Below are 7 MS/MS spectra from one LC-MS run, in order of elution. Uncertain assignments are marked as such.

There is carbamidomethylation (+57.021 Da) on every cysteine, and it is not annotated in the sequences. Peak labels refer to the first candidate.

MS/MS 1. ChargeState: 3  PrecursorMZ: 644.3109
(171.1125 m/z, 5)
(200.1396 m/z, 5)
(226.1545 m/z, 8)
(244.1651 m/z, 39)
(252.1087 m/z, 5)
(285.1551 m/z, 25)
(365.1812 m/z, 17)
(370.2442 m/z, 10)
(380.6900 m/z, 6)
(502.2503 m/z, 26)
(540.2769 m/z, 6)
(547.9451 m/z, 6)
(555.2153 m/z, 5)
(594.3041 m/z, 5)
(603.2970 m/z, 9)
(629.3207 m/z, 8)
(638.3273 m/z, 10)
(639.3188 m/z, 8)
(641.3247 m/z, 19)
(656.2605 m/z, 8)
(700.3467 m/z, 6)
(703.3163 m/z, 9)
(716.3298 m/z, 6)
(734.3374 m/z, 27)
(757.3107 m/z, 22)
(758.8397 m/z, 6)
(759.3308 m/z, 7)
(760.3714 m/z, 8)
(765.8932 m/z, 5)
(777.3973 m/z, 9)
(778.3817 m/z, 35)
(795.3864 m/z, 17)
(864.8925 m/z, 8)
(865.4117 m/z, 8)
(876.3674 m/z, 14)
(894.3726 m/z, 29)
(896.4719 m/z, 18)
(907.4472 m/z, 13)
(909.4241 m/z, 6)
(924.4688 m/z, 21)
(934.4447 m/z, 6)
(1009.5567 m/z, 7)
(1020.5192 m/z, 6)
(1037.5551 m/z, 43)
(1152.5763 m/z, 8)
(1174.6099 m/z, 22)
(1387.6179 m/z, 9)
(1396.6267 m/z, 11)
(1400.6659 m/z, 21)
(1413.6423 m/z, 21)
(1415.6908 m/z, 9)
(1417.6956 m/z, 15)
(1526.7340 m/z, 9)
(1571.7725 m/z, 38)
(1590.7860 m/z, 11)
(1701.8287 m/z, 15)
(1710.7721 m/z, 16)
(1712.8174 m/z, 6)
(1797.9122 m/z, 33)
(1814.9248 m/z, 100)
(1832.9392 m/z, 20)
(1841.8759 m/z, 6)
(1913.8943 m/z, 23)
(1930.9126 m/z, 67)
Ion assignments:
* 244.1651 = y2 +PK
* 555.2153 = y5 +GSS[Phospho]
* 656.2605 = y6 +T
* 757.3107 = y7 +T
* 894.3726 = y8 +H
* 703.3163 = y12++
* 909.4241 = y16++
* 171.1125 = b2 +LG
* 285.1551 = b3 +N
* 777.3973 = b7
* 924.4688 = b8 +F
* 1037.5551 = b9 +I
* 1174.6099 = b10 +H
* 638.3273 = b11++ +T
* 226.1545 = y2-H2O
* 876.3674 = y8-H2O
* 1387.6179 = y12-H2O
* 758.8397 = y13-NH3++
* 760.3714 = b7-NH3
* 380.6900 = b7-NH3++
* 907.4472 = b8-NH3
* 1020.5192 = b9-NH3
* 629.3207 = b11-H2O++
* 795.3864 = b15-H3PO4++
* 896.4719 = a8
* 1009.5567 = a9
* 1930.9126 = parent
Top candidate: LGNLQHNFIHTTGSS[Phospho]PK
Estimated confidence: highly likely
Close rivals: LGNLQHNFIHTTGS[Phospho]SPK, less likely

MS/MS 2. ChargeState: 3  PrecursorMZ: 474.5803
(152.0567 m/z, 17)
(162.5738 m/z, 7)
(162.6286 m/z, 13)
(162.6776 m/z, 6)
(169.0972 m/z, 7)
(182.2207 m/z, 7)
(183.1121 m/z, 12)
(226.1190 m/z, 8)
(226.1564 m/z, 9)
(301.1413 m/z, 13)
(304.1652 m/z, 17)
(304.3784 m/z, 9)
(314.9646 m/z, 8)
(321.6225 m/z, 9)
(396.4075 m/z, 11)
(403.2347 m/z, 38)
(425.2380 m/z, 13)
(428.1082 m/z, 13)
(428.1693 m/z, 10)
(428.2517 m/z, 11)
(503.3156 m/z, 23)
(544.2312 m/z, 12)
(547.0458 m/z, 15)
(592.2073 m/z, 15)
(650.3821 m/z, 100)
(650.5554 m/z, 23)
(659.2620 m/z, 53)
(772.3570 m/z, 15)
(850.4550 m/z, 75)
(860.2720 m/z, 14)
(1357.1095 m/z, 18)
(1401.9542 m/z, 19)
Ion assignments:
* 503.3156 = y4
* 650.3821 = y5 +F
* 544.2312 = b5
* 659.2620 = b6 +D
* 772.3570 = b7 +I
* 169.0972 = b2-NH3
* 321.6225 = b6-NH3++
Top candidate: GKDQDDIFDKLK
Estimated confidence: highly likely

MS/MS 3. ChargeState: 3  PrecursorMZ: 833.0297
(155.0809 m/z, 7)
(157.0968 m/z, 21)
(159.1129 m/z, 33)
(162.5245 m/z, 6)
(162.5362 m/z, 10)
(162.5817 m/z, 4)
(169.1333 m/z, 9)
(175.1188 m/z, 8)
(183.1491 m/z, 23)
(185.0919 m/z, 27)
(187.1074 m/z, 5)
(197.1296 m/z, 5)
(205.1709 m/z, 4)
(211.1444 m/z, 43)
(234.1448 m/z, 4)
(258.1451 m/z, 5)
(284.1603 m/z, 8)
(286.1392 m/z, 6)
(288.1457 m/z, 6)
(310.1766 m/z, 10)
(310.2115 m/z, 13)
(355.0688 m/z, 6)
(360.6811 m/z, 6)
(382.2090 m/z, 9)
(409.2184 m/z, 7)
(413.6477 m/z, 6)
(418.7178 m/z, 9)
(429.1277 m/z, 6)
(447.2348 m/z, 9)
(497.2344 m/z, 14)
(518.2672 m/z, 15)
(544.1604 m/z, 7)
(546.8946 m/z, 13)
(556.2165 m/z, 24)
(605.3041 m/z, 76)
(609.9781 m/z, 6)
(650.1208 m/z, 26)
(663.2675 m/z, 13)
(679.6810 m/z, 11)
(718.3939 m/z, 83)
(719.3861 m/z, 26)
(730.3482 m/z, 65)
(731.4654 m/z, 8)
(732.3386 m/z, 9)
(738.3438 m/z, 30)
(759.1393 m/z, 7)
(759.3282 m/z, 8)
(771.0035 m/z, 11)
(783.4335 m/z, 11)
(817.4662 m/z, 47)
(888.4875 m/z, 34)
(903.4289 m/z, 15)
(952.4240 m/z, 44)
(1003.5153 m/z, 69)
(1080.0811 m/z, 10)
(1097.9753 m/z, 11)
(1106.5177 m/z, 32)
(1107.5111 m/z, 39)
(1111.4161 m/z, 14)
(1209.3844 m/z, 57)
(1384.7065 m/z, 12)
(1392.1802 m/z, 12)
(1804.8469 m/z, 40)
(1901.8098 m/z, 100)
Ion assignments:
* 310.1766 = y2 +YK
* 447.2348 = y3 +H
* 518.2672 = y4 +A
* 605.3041 = y5 +S
* 718.3939 = y6 +L
* 817.4662 = y7 +V
* 888.4875 = y8 +A
* 1003.5153 = y9 +D
* 187.1074 = b2 +SV
* 284.1603 = b3 +P
* 159.1129 = a2
* 286.1392 = VDA internal
* 382.2090 = PGLN internal
* 409.2184 = LSAH internal
* 497.2344 = PGLND internal
Top candidate: SVPGLNDADS[Phospho]DEDVDAVLSAHYK
Estimated confidence: highly likely

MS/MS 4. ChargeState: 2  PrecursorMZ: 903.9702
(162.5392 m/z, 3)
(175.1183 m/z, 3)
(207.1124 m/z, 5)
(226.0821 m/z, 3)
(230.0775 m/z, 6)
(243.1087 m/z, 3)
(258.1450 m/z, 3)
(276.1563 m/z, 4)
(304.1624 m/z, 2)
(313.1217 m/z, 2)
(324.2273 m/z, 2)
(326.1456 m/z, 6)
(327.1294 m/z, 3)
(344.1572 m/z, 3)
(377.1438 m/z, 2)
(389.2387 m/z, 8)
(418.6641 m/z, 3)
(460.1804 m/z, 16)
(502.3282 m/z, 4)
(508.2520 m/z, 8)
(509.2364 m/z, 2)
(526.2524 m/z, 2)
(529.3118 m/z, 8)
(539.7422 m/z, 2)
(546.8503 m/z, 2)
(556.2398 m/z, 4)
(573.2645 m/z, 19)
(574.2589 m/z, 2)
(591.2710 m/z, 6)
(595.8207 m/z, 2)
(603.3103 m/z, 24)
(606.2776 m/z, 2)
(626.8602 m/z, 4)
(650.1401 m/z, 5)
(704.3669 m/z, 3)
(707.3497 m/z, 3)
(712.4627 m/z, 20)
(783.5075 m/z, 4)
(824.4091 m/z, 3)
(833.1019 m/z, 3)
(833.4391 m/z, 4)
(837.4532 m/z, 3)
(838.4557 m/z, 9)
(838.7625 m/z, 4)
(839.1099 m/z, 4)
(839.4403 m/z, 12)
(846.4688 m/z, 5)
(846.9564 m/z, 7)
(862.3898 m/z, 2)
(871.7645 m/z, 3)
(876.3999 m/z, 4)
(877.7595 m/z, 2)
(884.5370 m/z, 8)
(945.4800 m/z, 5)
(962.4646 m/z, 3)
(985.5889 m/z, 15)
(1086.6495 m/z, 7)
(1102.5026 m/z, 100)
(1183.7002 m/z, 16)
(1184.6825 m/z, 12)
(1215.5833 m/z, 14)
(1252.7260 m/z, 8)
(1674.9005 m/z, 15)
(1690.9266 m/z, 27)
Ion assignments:
* 276.1563 = y2 +EK
* 389.2387 = y3 +L
* 502.3282 = y4 +L
* 712.4627 = y6 +PI
* 783.5075 = y7 +A
* 884.5370 = y8 +T
* 985.5889 = y9 +T
* 1086.6495 = y10 +T
* 1183.7002 = y11 +P
* 243.1087 = b2 +QN
* 344.1572 = b3 +T
* 258.1450 = y2-H2O
* 1252.7260 = y12-H3PO4
* 626.8602 = y12-H3PO4++
* 226.0821 = b2-NH3
* 326.1456 = b3-H2O
* 327.1294 = b3-NH3
* 526.2524 = b5-H3PO4
* 324.2273 = PIL internal
Top candidate: QNTLS[Phospho]PTTTAPILLEK
Estimated confidence: almost certain

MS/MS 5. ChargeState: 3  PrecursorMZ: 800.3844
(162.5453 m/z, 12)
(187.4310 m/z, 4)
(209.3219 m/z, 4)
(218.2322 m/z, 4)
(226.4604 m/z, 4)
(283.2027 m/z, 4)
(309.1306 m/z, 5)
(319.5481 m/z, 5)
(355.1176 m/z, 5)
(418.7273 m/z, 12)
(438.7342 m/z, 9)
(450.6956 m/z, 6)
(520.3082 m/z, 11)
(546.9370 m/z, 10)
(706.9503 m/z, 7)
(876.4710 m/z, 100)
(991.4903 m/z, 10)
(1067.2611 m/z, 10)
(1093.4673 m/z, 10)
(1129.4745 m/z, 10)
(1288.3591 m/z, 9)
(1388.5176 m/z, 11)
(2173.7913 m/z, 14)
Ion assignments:
* 520.3082 = y4
* 876.4710 = y8
* 438.7342 = y8++
* 991.4903 = y9 +D
* 1093.4673 = b9
Top candidate: TKHSVES[Phospho]MITTLDPGMAPYIK
Estimated confidence: less likely
Close rivals: TKHS[Phospho]VESMITTLDPGMAPYIK, less likely; T[Phospho]KHSVESMITTLDPGMAPYIK, less likely

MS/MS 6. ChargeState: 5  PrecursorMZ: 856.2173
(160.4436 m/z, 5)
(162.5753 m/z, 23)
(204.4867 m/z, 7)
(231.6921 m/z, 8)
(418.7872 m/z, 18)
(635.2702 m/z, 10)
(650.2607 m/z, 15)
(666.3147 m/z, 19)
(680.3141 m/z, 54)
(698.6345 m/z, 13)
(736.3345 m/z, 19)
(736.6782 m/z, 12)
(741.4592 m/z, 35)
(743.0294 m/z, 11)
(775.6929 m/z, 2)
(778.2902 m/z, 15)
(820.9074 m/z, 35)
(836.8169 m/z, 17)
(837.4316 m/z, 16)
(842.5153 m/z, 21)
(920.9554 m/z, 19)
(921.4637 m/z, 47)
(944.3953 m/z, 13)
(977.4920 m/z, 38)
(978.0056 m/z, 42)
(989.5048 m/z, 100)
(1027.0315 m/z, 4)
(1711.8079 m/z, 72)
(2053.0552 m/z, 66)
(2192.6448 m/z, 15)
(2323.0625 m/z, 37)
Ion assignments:
* 989.5048 = y9
* 820.9074 = y15++
* 920.9554 = y17++ +TV
* 977.4920 = y18++ +I
* 2053.0552 = y19 +V
* 1027.0315 = y19++
* 778.2902 = b6
* 944.3953 = b16++
* 680.3141 = b6-H3PO4
Top candidate: GYGRYT[Phospho]PS[Phospho]PPRGLPIDHSLVITVGNELTHPGTEAPYVR
Estimated confidence: about even

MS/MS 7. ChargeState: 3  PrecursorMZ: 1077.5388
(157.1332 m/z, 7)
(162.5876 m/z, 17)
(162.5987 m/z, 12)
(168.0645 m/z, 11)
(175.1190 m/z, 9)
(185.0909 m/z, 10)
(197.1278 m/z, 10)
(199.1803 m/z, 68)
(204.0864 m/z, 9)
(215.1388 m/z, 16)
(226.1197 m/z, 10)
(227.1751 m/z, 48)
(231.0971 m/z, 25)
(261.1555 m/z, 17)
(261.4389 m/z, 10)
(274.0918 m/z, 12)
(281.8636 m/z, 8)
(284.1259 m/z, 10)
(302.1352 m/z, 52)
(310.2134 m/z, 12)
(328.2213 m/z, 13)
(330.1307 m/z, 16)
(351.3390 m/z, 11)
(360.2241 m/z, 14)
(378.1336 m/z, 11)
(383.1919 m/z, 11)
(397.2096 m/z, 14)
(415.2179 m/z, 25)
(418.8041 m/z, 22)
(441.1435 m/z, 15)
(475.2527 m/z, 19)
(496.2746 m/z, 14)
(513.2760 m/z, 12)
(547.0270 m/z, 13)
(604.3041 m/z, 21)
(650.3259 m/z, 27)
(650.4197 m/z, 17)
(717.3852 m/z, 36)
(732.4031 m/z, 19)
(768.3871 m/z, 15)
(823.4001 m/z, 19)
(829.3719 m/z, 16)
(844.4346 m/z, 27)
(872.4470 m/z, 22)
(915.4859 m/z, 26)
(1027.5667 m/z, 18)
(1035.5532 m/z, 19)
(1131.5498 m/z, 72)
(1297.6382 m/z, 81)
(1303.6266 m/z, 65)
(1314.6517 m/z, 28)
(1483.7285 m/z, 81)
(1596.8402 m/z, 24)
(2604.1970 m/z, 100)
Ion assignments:
* 261.1555 = y2 +NK
* 360.2241 = y3 +V
* 475.2527 = y4 +D
* 604.3041 = y5 +E
* 717.3852 = y6 +L
* 1297.6382 = y11
* 1483.7285 = y13 +SV
* 1596.8402 = y14 +L
* 872.4470 = y15++ +F
* 2604.1970 = y23
* 227.1751 = b2 +IL
* 328.2213 = b3 +T
* 310.2134 = b3-H2O
* 199.1803 = a2
* 197.1278 = LT-H2O internal
* 215.1388 = LT internal
* 231.0971 = TE internal
* 284.1259 = TEA-H2O internal
* 302.1352 = TEA internal
* 330.1307 = VDD internal
* 415.2179 = LTEA internal
Top candidate: ILTEAVDDITSVDDFLSVSENHILEDVNK
Estimated confidence: highly likely

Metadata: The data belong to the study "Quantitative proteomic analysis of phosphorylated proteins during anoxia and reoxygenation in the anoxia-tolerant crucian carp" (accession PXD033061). This one is from Carassius carassius. Sample details: material: brain; extract: phosphopeptides (TiO2 enrichment). Digestion of the proteins employed trypsin. These spectra were measured on Q Exactive.